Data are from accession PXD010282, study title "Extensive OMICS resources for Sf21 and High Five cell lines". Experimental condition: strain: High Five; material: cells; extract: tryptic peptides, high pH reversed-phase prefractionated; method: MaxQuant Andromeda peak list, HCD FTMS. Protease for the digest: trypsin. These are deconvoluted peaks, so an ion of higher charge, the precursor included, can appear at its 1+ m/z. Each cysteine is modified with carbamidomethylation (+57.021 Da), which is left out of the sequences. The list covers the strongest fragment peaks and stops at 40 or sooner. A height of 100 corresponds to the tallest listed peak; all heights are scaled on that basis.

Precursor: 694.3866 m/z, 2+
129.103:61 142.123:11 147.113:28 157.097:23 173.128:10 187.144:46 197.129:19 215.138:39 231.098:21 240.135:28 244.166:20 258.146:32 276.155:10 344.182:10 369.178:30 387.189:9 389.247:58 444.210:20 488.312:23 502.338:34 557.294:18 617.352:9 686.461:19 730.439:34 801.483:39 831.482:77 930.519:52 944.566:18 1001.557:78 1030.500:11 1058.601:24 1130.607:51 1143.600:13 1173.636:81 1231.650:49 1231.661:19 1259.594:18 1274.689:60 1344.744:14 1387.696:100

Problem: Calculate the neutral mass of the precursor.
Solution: Taking the proton mass 1.00728 off the m/z and then multiplying by 2 gives 1386.759 Da.

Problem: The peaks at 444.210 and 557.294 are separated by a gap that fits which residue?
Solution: Here the gap is 113.084, a match for leucine or isoleucine (L/I) with its residue mass of 113.084.

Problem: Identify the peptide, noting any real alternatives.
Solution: ITDNLTLEVIEK (99%)

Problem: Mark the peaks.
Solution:
y1-H2O 129.103
y1 147.113
a2 187.144
b2-H2O 197.129
b2 215.138
y2-H2O 258.146
y2 276.155
int. TLE 344.182
b4 444.210
y4 488.312
b5 557.294
y5 617.352
y6 730.439
y7 831.482
y8 944.566
y9 1058.601
y10 1173.636
y11 1274.689

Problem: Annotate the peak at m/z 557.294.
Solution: The signal at m/z 557.294 corresponds to b5, namely the first 5 residues (ITDNL), charge 1+.

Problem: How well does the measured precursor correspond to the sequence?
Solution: The m/z calculates to 694.3876, so the error is -1.4 ppm.

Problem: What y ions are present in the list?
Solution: y1, y2, y4, y5, y6, y7, y8, y9, y10 and y11.

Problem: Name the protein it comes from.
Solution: tRNA (guanosine(18)-2'-O)-methyltransferase TARBP1 (LOC113497721, A0A7E5VXZ8, Trichoplusia ni), residues 902 to 913.